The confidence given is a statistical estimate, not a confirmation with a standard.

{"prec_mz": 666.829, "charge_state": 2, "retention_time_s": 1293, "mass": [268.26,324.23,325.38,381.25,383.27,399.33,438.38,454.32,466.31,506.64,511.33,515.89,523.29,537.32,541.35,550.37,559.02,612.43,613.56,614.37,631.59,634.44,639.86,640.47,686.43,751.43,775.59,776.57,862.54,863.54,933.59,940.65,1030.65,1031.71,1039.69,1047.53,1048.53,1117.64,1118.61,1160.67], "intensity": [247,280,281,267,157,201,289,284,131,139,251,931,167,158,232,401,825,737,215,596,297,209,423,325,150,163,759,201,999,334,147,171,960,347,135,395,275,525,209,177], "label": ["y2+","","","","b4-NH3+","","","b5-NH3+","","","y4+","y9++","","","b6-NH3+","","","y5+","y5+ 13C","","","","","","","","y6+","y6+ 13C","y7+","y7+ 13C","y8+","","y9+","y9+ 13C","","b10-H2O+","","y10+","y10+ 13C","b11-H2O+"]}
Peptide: QSSPASYTNELK[Label:13C(6)15N(2)] (prob. 99%)
PTMs: a heavy SILAC label on K12; Explained intensity: 58%; Backbone bonds with an ion: 8 of 11; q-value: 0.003; Protein: LIM domain and actin-binding protein 1 (Lima1, Q9ERG0); Species: Mus musculus; Observed mass: 1331.643 Da; Order not shown by the fragments: Q1-S2, N9-E10, L11-K12

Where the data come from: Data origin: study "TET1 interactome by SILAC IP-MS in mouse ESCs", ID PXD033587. Sample source (organism): Mus musculus. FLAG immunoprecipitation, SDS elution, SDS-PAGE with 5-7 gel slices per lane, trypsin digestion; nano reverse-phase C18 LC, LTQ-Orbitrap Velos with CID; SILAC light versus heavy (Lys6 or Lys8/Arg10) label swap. The sample: material: embryonic stem cells; silac mix: empty vector IP (light) vs Tet1 FLAG IP (heavy). Proteolytic enzyme: trypsin. Which instrument and fragmentation? LTQ Orbitrap Velos and CID. The fragment scans are low resolution (about ±0.5 m/z).